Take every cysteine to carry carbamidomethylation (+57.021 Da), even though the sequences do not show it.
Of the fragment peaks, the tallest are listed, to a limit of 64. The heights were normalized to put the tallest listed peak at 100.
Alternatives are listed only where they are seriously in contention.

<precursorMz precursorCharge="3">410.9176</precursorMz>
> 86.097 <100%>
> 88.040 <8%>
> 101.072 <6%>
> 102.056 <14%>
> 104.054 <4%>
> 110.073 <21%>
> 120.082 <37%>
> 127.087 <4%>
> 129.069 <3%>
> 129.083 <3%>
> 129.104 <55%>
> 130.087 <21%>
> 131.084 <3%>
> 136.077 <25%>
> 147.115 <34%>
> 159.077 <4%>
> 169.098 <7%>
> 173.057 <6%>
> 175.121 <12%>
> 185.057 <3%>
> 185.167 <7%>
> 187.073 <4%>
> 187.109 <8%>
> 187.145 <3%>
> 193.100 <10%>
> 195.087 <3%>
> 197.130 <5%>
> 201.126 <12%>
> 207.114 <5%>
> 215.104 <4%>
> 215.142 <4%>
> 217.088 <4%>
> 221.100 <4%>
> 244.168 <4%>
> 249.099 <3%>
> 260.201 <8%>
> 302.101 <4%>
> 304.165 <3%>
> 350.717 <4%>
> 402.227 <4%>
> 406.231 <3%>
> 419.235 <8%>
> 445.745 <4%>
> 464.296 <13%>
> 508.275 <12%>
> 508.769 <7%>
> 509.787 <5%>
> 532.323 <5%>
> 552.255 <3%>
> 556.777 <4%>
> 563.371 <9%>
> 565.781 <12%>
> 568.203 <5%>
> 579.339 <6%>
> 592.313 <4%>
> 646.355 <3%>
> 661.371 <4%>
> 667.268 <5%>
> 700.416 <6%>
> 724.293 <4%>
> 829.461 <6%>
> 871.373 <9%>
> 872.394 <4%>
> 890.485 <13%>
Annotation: 86.097 imm(L/I); 101.072 imm(Q); 120.082 imm(F); 129.104 y1-H2O; 130.087 y1-NH3; 147.115 y1; 185.167 a2; 187.109 y2-NH3; 419.235 y4; 445.745 y8 2+; 509.787 y9 2+; 532.323 y5; 646.355 y6; 890.485 y8
Peptide call: IVKPFNLSQGK [75%]

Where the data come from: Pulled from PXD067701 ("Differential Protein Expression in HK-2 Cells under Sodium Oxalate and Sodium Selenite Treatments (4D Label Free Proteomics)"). organism=Homo sapiens. Recorded for this sample: strain: HK-2; material: cells. Enzymatic digestion was performed using trypsin. Data were collected with HCD fragmentation on Q Exactive.